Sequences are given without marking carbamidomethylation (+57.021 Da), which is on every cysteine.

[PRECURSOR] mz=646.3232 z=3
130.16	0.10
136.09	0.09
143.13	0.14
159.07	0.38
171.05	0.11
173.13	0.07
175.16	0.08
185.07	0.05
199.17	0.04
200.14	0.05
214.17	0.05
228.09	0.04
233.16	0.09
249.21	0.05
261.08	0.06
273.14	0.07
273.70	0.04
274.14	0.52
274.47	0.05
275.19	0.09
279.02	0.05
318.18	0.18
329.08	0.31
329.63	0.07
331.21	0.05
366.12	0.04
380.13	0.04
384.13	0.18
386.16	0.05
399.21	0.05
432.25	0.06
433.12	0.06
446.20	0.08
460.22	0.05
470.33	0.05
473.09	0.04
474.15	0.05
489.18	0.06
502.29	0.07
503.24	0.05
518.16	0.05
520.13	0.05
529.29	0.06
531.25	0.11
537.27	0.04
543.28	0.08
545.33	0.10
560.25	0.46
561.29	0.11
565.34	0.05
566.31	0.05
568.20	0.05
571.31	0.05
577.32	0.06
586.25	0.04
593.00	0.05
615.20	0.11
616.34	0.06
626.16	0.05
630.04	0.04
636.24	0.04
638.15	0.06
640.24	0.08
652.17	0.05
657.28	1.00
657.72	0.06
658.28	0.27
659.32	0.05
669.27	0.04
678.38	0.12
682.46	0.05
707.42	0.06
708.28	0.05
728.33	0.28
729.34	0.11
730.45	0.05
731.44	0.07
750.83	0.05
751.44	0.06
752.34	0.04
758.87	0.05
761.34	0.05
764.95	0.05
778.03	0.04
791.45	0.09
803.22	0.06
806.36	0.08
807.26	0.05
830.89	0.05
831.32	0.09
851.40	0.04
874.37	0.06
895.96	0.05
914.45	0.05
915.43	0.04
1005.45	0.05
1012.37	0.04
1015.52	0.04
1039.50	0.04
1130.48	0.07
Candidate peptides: {"AVFLGGVYDTWAPGGGDVR": "firm, 99%"}
Mods: none
Chemical formula: C89H129N23O26
Calculated mass: 1935.9479 Da
Precursor mass error: -0.1 ppm
Bonds covered: 12 of 18
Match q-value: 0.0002
Order taken from the database: A1-V2, L4-G6, V7-Y8, G16-D17
Annotated peaks: {"imm. Y": 136.09, "a(2)": 143.13, "imm. W": 159.07, "b(2)": 171.05, "y(1)": 175.16, "y(2)": 274.14, "b(3)": 318.18, "y(7)++": 329.08, "y(4)": 446.20, "y(6)-NH3": 543.28, "b(6)": 545.33, "y(6)": 560.25, "y(6) isotope": 561.29, "y(7)": 657.28, "y(8)": 728.33, "y(8) isotope": 729.34, "y(9)": 914.45, "y(10)": 1015.52, "y(11)": 1130.48}

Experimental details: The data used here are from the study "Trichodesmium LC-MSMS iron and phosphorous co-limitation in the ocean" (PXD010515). Source organism: Trichodesmium erythraeum IMS101. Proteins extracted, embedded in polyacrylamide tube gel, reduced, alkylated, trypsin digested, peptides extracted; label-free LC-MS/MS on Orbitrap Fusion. Recorded for this sample: strain: IMS101. Cleavage enzyme: trypsin. Instrument used: Orbitrap Fusion. Fragment masses are of low resolution, good to about 0.5 m/z.